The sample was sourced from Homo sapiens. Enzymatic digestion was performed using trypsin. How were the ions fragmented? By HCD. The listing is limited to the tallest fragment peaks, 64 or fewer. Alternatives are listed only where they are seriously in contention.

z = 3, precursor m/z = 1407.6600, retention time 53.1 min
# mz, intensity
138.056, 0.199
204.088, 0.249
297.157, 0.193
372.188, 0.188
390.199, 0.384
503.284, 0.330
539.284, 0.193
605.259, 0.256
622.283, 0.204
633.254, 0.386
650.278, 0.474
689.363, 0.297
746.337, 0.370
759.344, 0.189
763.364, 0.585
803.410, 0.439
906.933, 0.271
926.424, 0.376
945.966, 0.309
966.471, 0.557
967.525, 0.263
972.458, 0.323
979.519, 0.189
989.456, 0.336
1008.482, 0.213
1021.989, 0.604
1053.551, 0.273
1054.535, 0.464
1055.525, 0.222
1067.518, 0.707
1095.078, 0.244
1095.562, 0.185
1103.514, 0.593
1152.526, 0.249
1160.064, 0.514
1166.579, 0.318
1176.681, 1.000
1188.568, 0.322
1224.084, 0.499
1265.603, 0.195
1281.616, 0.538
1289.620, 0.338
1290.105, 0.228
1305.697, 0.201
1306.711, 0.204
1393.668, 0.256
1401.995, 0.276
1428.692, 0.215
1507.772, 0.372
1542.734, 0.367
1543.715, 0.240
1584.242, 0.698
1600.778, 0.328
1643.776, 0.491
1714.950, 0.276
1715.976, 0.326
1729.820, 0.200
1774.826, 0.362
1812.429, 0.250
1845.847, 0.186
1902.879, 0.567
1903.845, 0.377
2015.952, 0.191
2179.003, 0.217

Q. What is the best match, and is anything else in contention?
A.
1. YSGDNIIYKPPGHSAPDMVYLGAMTNFDVTYNWIQDK (99%)

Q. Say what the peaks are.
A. 372.188: y3-H2O, 390.199: y3, 503.284: y4, 622.283: a6, 633.254: b6-NH3, 650.278: b6, 689.363: y5, 746.337: b7-NH3, 763.364: b7, 803.410: y6, 906.933: b17++, 926.424: b8, 966.471: y7, 972.458: b18++, 1008.482: y17++, 1021.989: b19++, 1054.535: b9, 1067.518: y8, 1103.514: b20++, 1160.064: b21++, 1166.579: y9, 1188.568: b22++, 1224.084: b23++, 1281.616: y10, 1289.620: b24++, 1401.995: precursor-NH3+++, 1428.692: y11, 1542.734: y12, 1584.242: y28++, 1600.778: b15, 1643.776: y13, 1729.820: y30++, 1774.826: y14, 1845.847: y15, 1902.879: y16, 2015.952: y17, 2179.003: y18